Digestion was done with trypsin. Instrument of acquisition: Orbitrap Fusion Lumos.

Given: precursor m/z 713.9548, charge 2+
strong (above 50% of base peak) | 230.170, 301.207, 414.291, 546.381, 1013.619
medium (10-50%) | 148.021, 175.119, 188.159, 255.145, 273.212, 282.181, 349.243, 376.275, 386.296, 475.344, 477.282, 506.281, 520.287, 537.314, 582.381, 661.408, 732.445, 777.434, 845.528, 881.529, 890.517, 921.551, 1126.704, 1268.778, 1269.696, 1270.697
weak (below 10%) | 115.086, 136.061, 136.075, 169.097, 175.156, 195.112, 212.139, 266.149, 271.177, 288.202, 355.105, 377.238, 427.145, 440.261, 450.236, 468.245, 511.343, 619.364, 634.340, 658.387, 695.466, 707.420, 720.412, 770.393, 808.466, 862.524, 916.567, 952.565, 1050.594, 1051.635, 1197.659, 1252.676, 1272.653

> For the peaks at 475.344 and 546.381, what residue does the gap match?
The difference is 71.037, which corresponds to alanine (A), residue mass 71.037.

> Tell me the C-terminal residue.
It is lysine (K).

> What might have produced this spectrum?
{"[TMT6plex]-ALPAIADAVK[TMT6plex]": "high"}

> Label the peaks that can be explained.
internal PA 169.097
intact tag 230.170
a1 273.212
internal LPA 282.181
b1 301.207
y1 376.275
a2 386.296
b2 414.291
internal PAIAD 468.245
y2 475.344
b3 511.343
y3 546.381
b4 582.381
y4 661.408
b5 695.466
y5 732.445
y6 845.528
b7 881.529
y7 916.567
b8 952.565
y8 1013.619
b9 1051.635
y9 1126.704

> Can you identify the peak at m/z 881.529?
Ion: b7. m/z: 881.529. Corresponds to the first 7 residues (ALPAIAD), charge 1+.